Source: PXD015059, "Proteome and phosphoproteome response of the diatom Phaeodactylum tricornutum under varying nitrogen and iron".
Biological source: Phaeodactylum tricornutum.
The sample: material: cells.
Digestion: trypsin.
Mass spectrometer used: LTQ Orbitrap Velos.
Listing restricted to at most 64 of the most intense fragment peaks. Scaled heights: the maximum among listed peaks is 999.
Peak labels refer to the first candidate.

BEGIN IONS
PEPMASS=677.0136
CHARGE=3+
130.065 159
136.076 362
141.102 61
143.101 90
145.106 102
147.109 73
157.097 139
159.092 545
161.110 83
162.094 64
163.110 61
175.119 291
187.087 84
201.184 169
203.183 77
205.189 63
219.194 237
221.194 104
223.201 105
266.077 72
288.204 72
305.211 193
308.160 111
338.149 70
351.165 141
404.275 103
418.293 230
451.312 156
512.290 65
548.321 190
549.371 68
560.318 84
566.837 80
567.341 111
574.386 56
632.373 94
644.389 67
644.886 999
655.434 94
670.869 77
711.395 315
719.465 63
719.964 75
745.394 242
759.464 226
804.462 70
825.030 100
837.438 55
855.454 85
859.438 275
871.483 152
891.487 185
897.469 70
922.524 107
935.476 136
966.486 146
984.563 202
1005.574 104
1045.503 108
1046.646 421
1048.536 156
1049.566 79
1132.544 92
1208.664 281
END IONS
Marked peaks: immonium Y (136.076); immonium W (159.092); y1 (175.119); intact tag (305.211); y5 (560.318); b4 (711.395); y8 (745.394); y9 (859.438); b5 (897.469); b6-18 (966.486); y10 (1045.503); y11 (1132.544)
Proposed peptide: (itraq8)-SGVYWSWNGGAQTVGR, probability 0.90
Formula: C84[13C]7H133N26[15N]O26
Theoretical neutral mass: 2028.0120 Da
Share of listed intensity explained: 28%
Backbone bonds with an ion: 7 of 15
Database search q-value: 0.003
Source protein: Protochlorophyllide reductase (PTTT1_LOCUS38559, A0A8J9X6P2)
Protein's organism: Phaeodactylum tricornutum